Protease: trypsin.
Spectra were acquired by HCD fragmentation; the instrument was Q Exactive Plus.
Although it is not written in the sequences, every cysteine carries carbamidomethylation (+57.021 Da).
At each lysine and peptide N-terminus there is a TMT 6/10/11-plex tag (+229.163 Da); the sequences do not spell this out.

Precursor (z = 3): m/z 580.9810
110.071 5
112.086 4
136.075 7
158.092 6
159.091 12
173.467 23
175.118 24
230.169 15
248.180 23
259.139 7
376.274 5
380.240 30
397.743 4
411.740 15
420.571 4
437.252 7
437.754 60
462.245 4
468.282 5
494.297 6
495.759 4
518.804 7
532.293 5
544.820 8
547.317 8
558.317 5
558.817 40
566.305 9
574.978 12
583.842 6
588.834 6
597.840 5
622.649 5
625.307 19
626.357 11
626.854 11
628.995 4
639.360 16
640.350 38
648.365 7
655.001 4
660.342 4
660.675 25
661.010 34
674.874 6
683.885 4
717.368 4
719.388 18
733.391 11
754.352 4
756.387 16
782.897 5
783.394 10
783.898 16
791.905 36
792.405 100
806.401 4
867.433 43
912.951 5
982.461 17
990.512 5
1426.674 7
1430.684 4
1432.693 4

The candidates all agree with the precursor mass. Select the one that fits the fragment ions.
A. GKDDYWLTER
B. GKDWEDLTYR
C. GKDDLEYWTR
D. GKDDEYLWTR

Pick C, GKDDLEYWTR. Series b and y, matched ions: 7 for A, 4 for B, 12 for C and 9 for D.

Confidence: 99%
Fragment ions:
112.086	R-17 immonium
136.075	Y immonium
158.092	y1-17
159.091	W immonium
175.118	y1
230.169	intact tag
259.139	y2-17
380.240	b3^2
437.754	b4^2
462.245	y3
494.297	b5^2
558.817	b6^2
574.978	precursor-18^3
625.307	y4
640.350	b7^2
733.391	b8^2
754.352	y5
867.433	y6
982.461	y7